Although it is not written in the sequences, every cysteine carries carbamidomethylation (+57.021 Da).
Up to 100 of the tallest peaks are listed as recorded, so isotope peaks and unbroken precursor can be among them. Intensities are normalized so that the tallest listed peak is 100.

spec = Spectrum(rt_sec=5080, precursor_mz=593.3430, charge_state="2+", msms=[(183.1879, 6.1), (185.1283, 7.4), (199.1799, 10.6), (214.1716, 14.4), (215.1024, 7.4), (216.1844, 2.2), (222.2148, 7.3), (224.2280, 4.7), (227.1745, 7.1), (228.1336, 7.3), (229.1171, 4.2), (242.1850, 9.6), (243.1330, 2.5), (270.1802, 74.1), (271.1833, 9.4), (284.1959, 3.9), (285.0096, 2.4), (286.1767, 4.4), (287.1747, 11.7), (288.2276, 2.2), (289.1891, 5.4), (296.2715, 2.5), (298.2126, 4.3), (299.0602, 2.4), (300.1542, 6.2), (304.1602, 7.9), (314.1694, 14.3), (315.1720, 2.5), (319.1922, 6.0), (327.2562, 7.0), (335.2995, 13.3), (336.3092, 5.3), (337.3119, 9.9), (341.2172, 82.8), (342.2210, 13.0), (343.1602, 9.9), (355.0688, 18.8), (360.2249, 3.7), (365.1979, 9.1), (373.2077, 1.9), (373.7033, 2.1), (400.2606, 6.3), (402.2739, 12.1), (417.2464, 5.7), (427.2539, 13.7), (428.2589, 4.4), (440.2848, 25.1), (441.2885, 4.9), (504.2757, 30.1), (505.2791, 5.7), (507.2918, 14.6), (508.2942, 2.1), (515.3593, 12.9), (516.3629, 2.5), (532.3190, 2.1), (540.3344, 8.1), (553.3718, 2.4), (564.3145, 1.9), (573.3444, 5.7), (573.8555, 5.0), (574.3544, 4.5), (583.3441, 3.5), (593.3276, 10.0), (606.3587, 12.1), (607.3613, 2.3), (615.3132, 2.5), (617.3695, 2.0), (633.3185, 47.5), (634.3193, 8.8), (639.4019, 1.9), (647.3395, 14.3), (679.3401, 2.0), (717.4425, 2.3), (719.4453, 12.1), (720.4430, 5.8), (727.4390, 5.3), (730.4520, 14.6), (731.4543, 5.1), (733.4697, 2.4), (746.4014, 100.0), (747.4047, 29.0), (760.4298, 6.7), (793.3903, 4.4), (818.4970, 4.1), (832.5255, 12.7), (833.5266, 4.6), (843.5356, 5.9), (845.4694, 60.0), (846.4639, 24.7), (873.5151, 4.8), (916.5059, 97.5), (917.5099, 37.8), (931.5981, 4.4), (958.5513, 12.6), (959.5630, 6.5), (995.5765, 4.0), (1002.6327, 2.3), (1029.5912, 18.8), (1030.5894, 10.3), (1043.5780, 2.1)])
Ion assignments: y2 at 304.1602 | y3 at 417.2464 | y4 at 504.2757 | y5 at 633.3185 | y6 at 746.4014 | y6^2 at 373.7033 | y7 at 845.4694 | y8 at 916.5059 | y9 at 1029.5912 | b2 at 270.1802 | b3 at 341.2172 | b4 at 440.2848 | b5 at 553.3718 | y5-18 at 615.3132 | a2 at 242.1850 | IA internal at 185.1283 | LE internal at 243.1330 | IAV internal at 284.1959 | b2 13C at 271.1833 | b3 13C at 342.2210 | b4 13C at 441.2885 | y4 13C at 505.2791 | y5 13C at 634.3193 | y6 13C at 747.4047 | y8 13C at 917.5099 | y9 13C at 1030.5894
Candidate: (+43.01)-LIAVLESIER (confident, 99%)
Modifications: carbamylation on the N-terminus; Formula: C52H92N14O17; Theoretical neutral mass: 1184.6765 Da; Mass error: -4.2 ppm; Bonds covered: 8 of 9; Protein match: E3 ubiquitin-protein ligase HECTD1 (HECTD1, Q9ULT8); Precursor neutral mass: 1184.671 Da

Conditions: Material from Homo sapiens was analysed. The sample: strain: BT-474; material: cultured breast cancer cells; extract: full proteome, hydrophilic strong anion exchange fractionation; fraction: 13. Proteins were cut into peptides with trypsin. Fragmentation technique: HCD.